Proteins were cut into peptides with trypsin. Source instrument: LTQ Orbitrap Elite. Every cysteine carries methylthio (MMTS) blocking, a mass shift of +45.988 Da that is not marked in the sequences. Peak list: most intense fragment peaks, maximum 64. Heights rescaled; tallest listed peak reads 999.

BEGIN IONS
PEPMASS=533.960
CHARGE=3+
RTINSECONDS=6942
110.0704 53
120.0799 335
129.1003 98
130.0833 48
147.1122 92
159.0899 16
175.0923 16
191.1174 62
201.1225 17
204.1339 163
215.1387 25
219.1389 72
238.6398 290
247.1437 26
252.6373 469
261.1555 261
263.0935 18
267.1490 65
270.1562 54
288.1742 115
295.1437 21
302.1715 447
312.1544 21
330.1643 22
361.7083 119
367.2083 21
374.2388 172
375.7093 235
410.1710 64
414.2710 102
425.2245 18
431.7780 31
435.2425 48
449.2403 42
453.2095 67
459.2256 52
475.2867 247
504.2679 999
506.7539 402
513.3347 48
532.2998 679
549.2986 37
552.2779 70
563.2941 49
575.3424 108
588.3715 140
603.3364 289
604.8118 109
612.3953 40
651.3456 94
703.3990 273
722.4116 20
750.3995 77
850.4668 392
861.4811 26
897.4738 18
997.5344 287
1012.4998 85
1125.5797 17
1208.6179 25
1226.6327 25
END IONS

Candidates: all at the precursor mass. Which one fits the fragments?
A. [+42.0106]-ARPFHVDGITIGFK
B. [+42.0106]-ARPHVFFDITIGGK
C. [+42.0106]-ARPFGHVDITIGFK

Result: B, [+42.0106]-ARPHVFFDITIGGK. For the b and y ions, the match counts are 7 for A, 24 for B and 3 for C.

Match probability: 0.99
Labelled peaks:
- 110.07: imm(H)
- 120.08: imm(F)
- 147.11: y1
- 204.13: y2
- 215.14: internal-IT
- 247.14: internal-VF
- 252.64: b4++
- 261.16: y3
- 267.15: internal-FF-CO
- 270.16: b2
- 295.14: internal-FF
- 302.17: b5++
- 312.15: internal-DIT-H2O
- 330.16: internal-DIT
- 367.21: b3
- 374.24: y4
- 375.71: b6++
- 410.17: internal-FFD
- 449.24: b7++
- 475.29: y5
- 504.27: b4
- 506.75: b8++
- 563.29: b9++
- 575.34: a5
- 588.37: y6
- 603.34: b5
- 604.81: b10-H2O++
- 703.40: y7
- 722.41: a6
- 750.40: b6
- 850.47: y8
- 897.47: b7
- 997.53: y9
- 1012.50: b8
- 1125.58: b9
- 1208.62: b10-H2O
- 1226.63: b10